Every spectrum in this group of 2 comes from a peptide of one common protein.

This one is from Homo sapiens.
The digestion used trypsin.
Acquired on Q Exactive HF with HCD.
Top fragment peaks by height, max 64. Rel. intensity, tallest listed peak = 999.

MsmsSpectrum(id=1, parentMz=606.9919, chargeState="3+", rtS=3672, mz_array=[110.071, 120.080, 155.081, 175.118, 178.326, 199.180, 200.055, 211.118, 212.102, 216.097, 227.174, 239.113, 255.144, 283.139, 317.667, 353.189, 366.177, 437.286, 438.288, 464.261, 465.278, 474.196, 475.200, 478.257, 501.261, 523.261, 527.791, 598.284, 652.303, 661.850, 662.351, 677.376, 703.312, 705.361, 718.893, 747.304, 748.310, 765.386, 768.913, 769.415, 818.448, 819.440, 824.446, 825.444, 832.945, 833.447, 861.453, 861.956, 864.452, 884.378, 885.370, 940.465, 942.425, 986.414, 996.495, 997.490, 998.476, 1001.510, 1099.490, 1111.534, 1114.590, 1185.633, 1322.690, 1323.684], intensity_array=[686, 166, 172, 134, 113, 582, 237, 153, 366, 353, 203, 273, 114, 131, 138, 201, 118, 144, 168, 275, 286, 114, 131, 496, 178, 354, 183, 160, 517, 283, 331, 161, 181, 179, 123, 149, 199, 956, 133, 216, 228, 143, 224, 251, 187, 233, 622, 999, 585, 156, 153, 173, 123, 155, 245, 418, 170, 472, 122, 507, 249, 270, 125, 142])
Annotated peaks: 110.071 (immonium H) | 120.080 (immonium F) | 155.081 (b2) | 175.118 (y1) | 212.102 (b3) | 255.144 (a4) | 283.139 (b4) | 317.667 (b7++) | 353.189 (b8++) | 366.177 (b5-H2O) | 478.257 (b10++) | 501.261 (y9++) | 523.261 (y5) | 527.791 (b11++) | 652.303 (y6) | 661.850 (y12++) | 662.351 (y12++ isotope) | 705.361 (b8) | 765.386 (y7) | 768.913 (y14++) | 769.415 (y14++ isotope) | 818.448 (b9) | 832.945 (y16++) | 833.447 (y16++ isotope) | 861.453 (y17++) | 861.956 (y17++ isotope) | 864.452 (y8) | 1001.510 (y9) | 1114.590 (y10) | 1185.633 (y11) | 1322.690 (y12) | 1323.684 (y12 isotope)
Best match: PGGATIHALHVLESGGFR, probability 99%

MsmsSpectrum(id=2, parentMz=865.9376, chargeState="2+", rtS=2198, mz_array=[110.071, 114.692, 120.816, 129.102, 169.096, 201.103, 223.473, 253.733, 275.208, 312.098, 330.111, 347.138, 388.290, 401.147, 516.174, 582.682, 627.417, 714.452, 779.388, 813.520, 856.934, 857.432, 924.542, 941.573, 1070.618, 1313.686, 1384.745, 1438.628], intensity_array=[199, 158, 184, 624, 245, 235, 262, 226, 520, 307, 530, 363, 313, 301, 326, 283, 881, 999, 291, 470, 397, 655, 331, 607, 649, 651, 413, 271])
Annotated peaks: 129.102 (y1-H2O) | 169.096 (PA internal) | 275.208 (y2) | 330.111 (b3-NH3) | 347.138 (b3) | 388.290 (y3) | 401.147 (b4-NH3) | 516.174 (b5-NH3) | 627.417 (y6) | 714.452 (y7) | 813.520 (y8) | 856.934 (parent-H2O++) | 857.432 (parent-NH3++) | 924.542 (y9-NH3) | 941.573 (y9) | 1070.618 (y10) | 1313.686 (y12) | 1384.745 (y13)
Best match: QSMADQEQVSPAAIKK, probability 99%

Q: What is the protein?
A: Pyrroline-5-carboxylate reductase 1, mitochondrial (PYCR1, P32322).

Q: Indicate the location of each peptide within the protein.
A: PGGATIHALHVLESGGFR (234-251), QSMADQEQVSPAAIKK (269-284).

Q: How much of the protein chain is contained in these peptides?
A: covered=34; length=319 residues; coverage=11%